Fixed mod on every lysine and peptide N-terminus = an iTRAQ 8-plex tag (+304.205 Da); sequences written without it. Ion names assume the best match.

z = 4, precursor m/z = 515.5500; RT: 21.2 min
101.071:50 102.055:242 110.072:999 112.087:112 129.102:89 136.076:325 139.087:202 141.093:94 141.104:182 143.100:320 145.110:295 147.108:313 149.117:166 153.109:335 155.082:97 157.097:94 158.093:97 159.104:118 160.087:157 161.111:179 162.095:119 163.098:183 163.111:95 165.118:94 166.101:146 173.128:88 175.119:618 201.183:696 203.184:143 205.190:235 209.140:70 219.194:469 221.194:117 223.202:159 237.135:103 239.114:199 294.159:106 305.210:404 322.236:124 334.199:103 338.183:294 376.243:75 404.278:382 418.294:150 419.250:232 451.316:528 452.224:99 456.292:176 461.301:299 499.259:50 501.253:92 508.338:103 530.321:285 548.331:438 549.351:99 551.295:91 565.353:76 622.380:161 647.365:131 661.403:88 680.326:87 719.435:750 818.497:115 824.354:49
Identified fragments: {"E immonium": 102.055, "H immonium": 110.072, "cleaved tag": 305.210, "VTH internal": 338.183, "b1": 404.278, "y1": 451.316, "NVTH internal": 452.224, "b2": 461.301, "y2": 508.338, "b3-H2O": 530.321, "b3": 548.331, "y3": 565.353, "y4": 622.380, "y5": 719.435, "y6": 818.497}
Rank 1: VGSLENVTHVPGGGK [very strong]
PTMs: only the fixed ones
Mass error: +1.3 ppm
Intensity explained: 38%
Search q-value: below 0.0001
Measured neutral mass: 2058.171 Da
Stretches of unproven order: L4-H9

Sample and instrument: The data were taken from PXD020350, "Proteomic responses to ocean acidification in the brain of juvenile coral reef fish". Sample from Acanthochromis polyacanthus. Whole brain proteins from AllPrep flow-through, acetone precipitated, urea lysis, trypsin digestion, Sep-Pak desalting, iTRAQ 8-plex labelling of pooled samples, SCX fractionation into 15 fractions, nanoLC-MS/MS on Q Exactive HF, positive mode, top-10 HCD, three technical replicates. The sample: material: whole brain; time: juvenile, 5 weeks old; extract: protein, tryptic peptides, SCX fractionated; mixed channels: control and elevated CO2 (short-term, long-term, inter-generational) for sensitive and tolerant parental phenotypes. Protease for the digest: trypsin. The experiment used Q Exactive HF as its mass spectrometer.